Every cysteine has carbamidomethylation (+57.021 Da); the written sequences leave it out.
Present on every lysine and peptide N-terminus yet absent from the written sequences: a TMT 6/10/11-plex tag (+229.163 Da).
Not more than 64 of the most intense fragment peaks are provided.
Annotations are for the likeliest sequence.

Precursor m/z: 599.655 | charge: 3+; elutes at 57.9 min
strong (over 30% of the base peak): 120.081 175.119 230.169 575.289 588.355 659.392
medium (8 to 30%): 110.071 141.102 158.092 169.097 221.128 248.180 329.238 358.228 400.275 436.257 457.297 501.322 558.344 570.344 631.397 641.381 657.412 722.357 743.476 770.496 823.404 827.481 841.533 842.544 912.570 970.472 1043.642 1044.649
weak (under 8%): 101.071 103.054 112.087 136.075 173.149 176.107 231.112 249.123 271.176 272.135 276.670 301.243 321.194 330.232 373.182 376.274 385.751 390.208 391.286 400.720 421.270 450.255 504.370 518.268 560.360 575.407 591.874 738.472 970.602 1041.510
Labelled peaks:
y1	175.119
y3	390.208
y4	518.268
y5	575.289
y6	722.357
y7	823.404
y8	970.472
y9	1041.510
b1	329.238
b2	400.275
b3	501.322
b4	588.355
b5	659.392
b7	827.481
y1-NH3	158.092
y2-NH3	272.135
y3-NH3	373.182
b4-H2O	570.344
b5-H2O	641.381
a1	301.243
a4	560.360
a5	631.397
internal-AP-CO	141.102
internal-AP	169.097
internal-FT-CO	221.128
internal-FT-H2O	231.112
internal-FT	249.123
immonium Q	101.071
immonium R-NH3	112.087
immonium F	120.081
cleaved tag	230.169
Suggested sequence: VATSAPAFTFGQTNR
ID confidence: very strong
Formula: C77[13C]4H126N21[15N]O24; Calculated mass: 1795.9420 Da; Explained intensity: 67%; Backbone bonds with an ion: 13 of 14; Protein's organism: Oreochromis niloticus; Neutral mass: 1795.943 Da; Residues whose order the peaks leave open: T13-N14
Likely interfering peptide: QVTVLAALR [z=2] - b2 457.297, b3 558.344, b4 657.412, y7 743.476, b5 770.496, b6 841.533, y8 842.544, b7 912.570

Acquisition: Sampled organism(s): Oreochromis niloticus niloticus. Conditions of this sample: fraction: 10. Proteins were proteolysed with trypsin. The instrument was Q Exactive, and the fragmentation method was HCD.